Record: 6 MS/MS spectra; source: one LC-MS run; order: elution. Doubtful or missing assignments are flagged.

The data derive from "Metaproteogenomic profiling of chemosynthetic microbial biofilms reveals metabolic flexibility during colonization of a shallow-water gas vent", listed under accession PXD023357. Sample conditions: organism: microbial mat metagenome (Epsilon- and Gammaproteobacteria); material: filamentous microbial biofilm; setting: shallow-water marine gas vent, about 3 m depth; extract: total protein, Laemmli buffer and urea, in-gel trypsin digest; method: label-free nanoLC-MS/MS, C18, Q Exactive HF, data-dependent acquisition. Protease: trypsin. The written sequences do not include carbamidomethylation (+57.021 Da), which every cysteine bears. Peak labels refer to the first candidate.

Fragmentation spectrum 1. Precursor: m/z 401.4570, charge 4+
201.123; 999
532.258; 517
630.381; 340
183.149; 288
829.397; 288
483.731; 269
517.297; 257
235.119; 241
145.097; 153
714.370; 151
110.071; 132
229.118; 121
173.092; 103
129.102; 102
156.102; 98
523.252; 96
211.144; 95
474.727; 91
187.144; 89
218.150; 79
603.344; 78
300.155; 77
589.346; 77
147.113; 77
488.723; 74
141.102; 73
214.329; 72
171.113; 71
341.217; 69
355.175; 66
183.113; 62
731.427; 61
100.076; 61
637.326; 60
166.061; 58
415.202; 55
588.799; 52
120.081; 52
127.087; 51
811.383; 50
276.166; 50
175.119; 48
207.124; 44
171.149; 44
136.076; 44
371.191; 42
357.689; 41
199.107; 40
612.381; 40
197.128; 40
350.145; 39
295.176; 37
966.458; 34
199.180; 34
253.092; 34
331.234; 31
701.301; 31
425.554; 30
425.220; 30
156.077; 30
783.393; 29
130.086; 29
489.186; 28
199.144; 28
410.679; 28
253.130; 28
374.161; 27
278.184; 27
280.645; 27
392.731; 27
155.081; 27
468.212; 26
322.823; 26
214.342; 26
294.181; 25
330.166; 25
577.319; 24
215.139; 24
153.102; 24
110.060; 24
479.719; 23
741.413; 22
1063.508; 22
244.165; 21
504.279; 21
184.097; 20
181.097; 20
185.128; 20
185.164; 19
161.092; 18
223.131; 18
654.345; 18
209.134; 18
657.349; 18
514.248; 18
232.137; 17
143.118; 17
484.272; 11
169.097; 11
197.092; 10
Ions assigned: 201.123 (a2); 532.258 (y9^2+); 183.149 (int PL-CO); 829.397 (y7); 483.731 (y8^2+); 235.119 (int PH); 714.370 (y6); 110.071 (imm H); 229.118 (b2); 129.102 (y1-H2O); 211.144 (int PL); 187.144 (int IT-CO); 147.113 (y1); 171.113 (y3^2+); 341.217 (y3); 355.175 (y9^3+); 637.326 (y11^2+); 415.202 (y7^2+); 588.799 (y10^2+); 207.124 (int PH-CO); 357.689 (y6^2+); 199.107 (int TP); 197.128 (int IT-H2O); 350.145 (int PHN[+0.9840]); 966.458 (y8); 253.092 (int HN[+0.9840]); 425.554 (y11^3+ isotope); 425.220 (y11^3+); 130.086 (y1-NH3); 489.186 (int N[+0.9840]GCR); 374.161 (int GCR); 322.823 (y8^3+); 330.166 (b3); 215.139 (int IT); 1063.508 (y9); 244.165 (y2); 181.097 (int TP-H2O); 657.349 (y5)
Best candidate: DITPLPHN[+0.9840]GCRPPK 0.99
Formula: C69H111N21O21S
Error: +0.3 ppm
Bonds covered: 11 of 13
Residues the ladder does not order: D1-I2, C10-R11

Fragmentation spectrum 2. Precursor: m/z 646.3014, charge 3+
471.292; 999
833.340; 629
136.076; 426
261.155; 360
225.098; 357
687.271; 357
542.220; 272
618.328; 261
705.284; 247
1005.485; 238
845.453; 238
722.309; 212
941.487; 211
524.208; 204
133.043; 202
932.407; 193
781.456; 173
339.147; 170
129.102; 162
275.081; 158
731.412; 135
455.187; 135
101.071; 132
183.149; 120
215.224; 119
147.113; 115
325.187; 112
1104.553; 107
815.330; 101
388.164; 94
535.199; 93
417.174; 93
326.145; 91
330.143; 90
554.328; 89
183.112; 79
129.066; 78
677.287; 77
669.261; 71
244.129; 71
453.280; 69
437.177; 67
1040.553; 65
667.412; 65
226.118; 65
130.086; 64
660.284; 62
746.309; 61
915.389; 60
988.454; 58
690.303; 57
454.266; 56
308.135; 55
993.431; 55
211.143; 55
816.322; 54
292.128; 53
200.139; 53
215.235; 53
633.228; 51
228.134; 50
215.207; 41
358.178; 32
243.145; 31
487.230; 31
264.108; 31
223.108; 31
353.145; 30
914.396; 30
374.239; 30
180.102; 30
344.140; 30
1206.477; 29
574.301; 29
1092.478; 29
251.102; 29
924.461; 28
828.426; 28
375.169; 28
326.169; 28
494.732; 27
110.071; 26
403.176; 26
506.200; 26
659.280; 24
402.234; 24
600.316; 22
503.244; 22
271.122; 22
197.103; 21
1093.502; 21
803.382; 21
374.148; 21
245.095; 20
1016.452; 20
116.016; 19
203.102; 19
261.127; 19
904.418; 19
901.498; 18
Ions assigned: 471.292 (y4); 136.076 (imm Y); 261.155 (y2); 225.098 (b2); 133.043 (imm C(cam)); 129.102 (y1-H2O); 455.187 (b4); 101.071 (imm Q); 147.113 (y1); 325.187 (int PIN); 388.164 (int QVC); 326.145 (b3); 244.129 (y2-NH3); 453.280 (y4-H2O); 437.177 (b4-H2O); 130.086 (y1-NH3); 454.266 (y4-NH3); 308.135 (b3-H2O); 243.145 (y2-H2O); 374.239 (y3); 110.071 (imm H); 659.280 (b11-NH3^2+); 197.103 (a2); 374.148 (b6^2+)
Best candidate: SHTEEYQVCSLMPINK selected as M+1 0.90; SHTEEYQ[+0.9840]VCSLMPINK 0.10
Formula: C82H130N22O28S2
Bonds covered: 8 of 15
Residues the ladder does not order: S1-H2, E5-Y6, Q7-M12

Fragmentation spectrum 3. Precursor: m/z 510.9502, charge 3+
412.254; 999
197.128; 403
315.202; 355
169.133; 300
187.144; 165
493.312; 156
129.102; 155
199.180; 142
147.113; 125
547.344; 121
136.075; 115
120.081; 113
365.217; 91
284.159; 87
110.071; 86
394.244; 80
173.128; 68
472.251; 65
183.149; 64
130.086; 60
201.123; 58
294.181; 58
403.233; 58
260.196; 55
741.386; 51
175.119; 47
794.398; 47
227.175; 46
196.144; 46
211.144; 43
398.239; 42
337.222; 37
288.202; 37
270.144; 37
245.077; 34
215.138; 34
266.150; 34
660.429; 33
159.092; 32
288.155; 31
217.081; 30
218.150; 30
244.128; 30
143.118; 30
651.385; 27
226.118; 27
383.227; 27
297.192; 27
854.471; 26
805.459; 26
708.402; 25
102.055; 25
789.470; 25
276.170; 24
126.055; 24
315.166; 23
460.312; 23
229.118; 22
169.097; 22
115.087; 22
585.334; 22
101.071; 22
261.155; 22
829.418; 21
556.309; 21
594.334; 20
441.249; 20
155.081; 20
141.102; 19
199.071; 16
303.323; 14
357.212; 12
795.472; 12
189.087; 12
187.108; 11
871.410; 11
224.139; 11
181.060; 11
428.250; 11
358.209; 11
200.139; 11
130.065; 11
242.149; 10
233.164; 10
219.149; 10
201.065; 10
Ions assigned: 187.144 (y3^2+); 129.102 (y1-H2O); 147.113 (y1); 547.344 (y5); 130.086 (y1-NH3); 260.196 (y2); 270.144 (b5-NH3^2+); 660.429 (y6); 102.055 (imm E); 789.470 (y7); 315.166 (b3); 460.312 (y4); 101.071 (imm Q); 556.309 (b5); 871.410 (b8); 428.250 (b4)
Best candidate: AN[+0.9840]KLQADEISSIIK 0.85; another sequence or form 0.15
Formula: C66H115N17O24
Error: -0.9 ppm
Bonds covered: 10 of 13
Residues the ladder does not order: A1-K3, A6-D7

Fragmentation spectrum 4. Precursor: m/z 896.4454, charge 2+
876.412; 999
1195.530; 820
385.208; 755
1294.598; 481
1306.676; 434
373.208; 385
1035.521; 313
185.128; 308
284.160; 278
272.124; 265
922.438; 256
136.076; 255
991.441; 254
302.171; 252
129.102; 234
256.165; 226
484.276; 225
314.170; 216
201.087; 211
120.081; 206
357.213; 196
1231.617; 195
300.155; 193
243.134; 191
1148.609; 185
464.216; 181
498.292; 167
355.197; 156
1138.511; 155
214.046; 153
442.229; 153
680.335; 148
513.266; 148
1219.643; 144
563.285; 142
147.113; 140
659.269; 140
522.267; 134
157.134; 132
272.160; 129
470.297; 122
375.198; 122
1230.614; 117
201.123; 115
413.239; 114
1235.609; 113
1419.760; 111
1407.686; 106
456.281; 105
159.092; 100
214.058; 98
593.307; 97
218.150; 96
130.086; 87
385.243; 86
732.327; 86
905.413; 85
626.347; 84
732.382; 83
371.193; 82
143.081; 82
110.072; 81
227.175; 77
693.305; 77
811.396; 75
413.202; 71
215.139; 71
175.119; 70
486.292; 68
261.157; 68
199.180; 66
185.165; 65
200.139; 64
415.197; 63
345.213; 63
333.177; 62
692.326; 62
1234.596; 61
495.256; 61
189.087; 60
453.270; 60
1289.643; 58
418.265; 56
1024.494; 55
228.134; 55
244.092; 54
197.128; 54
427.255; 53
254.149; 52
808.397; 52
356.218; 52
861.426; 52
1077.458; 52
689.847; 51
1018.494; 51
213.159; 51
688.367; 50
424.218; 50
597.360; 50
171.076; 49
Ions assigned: 876.412 (y8); 1195.530 (y11); 385.208 (b4); 1294.598 (y12); 185.128 (b2); 272.124 (int AGE[+14.0157]); 991.441 (y9); 129.102 (y1-H2O); 314.170 (int GE[+14.0157]I); 120.081 (imm F); 357.213 (a4); 464.216 (y4); 498.292 (b5); 1138.511 (y10); 563.285 (y5); 147.113 (y1); 659.269 (int PSEVMD); 157.134 (a2); 470.297 (a5); 201.123 (y2-NH3); 413.239 (int GE[+14.0157]IV); 1407.686 (y13); 218.150 (y2); 130.086 (y1-NH3); 413.202 (int PSEV); 200.139 (y2-H2O); 333.177 (y3); 692.326 (y6); 356.218 (int E[+14.0157]IV); 597.360 (b6)
Best candidate: IAGE[+14.0157]IVGFDPSEVMDAK 0.65; another sequence or form 0.35

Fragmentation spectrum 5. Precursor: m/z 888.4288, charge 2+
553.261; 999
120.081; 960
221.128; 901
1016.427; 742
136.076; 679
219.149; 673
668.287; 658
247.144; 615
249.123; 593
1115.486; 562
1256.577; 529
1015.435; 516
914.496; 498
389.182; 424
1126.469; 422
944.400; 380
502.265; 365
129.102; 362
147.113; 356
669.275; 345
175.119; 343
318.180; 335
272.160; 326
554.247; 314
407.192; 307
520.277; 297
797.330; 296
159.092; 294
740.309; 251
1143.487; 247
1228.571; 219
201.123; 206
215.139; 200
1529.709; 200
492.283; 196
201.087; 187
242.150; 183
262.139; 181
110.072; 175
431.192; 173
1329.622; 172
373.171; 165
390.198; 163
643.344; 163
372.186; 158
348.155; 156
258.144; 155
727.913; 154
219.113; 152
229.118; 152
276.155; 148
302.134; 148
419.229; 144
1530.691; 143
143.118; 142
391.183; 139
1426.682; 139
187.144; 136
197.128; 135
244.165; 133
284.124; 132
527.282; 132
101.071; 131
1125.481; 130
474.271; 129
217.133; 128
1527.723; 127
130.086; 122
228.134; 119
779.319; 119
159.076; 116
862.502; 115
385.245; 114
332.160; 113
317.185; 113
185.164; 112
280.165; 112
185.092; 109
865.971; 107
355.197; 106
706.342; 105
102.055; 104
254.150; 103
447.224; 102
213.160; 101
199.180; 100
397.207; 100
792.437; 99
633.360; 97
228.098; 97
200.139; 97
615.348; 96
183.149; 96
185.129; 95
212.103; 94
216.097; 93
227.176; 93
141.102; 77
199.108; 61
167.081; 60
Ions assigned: 553.261 (y4); 120.081 (imm F); 221.128 (a2); 136.076 (imm Y); 668.287 (y5); 249.123 (b2); 1256.577 (y10); 1015.435 (y8); 389.182 (b4-H2O); 1126.469 (y9-NH3); 944.400 (y7); 502.265 (b5-H2O); 129.102 (y1-H2O); 147.113 (y1); 272.160 (int TGI); 407.192 (b4); 520.277 (b5); 797.330 (y6); 1143.487 (y9); 492.283 (a5); 242.150 (int IQ); 262.139 (y2); 373.171 (y3-NH3); 390.198 (y3); 372.186 (y3-H2O); 348.155 (int AFE); 219.113 (int AF); 419.229 (int FTGI); 1426.682 (y12); 101.071 (imm Q); 1125.481 (y9-H2O); 1527.723 (y13); 130.086 (y1-NH3); 779.319 (y6-H2O); 159.076 (int TG); 385.245 (int TGII); 332.160 (b3-H2O); 102.055 (imm E); 254.150 (int TGI-H2O); 199.180 (int II-CO); 633.360 (b6); 615.348 (b6-H2O); 227.176 (int II)
Best candidate: TFTGIIQAFEN[+0.9840]YQDK 0.95
Formula: C81H118N18O27
Error: +0.9 ppm
Bonds covered: 13 of 14
Residues the ladder does not order: T1-F2

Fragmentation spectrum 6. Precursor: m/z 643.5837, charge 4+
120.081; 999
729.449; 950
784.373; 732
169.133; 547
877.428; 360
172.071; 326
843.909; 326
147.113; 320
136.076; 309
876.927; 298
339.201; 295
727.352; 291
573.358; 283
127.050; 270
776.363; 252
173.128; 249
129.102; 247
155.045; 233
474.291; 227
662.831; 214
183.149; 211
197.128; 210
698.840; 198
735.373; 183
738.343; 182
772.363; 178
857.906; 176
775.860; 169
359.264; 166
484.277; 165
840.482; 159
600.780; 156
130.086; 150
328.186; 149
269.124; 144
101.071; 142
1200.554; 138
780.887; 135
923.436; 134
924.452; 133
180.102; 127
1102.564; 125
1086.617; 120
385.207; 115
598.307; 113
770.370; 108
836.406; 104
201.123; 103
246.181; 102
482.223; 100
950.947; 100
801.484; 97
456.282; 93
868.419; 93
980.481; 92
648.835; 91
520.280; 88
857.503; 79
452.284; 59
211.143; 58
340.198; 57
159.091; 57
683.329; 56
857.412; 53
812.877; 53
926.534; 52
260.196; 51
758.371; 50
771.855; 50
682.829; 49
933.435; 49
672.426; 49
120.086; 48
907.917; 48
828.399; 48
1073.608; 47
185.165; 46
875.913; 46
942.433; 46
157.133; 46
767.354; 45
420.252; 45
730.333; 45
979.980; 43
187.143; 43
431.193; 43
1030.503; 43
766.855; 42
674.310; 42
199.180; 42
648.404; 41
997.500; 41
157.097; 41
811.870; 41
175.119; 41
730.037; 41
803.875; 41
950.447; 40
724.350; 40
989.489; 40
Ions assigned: 120.081 (imm F); 729.449 (y7); 877.428 (y16^2+ isotope); 172.071 (b2); 147.113 (y1); 876.927 (y16^2+); 339.201 (int PIQ); 573.358 (y5); 129.102 (y1-H2O); 155.045 (b2-NH3); 474.291 (y4); 359.264 (y3); 840.482 (y8-NH3); 130.086 (y1-NH3); 328.186 (int VDL); 269.124 (b3); 101.071 (imm Q); 1102.564 (y20^2+); 246.181 (y2); 456.282 (y4-H2O); 868.419 (y16-NH3^2+); 857.503 (y8); 452.284 (int PIQL); 771.855 (y14^2+); 672.426 (y6); 828.399 (y15^2+); 420.252 (y8-H2O^2+); 648.404 (int PVPIQL); 997.500 (y18^2+)
Best candidate: GNPVPIQLPIGAEENFQGVVDLVK plus a calcium ion in place of two protons (+37.947 Da), site not determined 0.90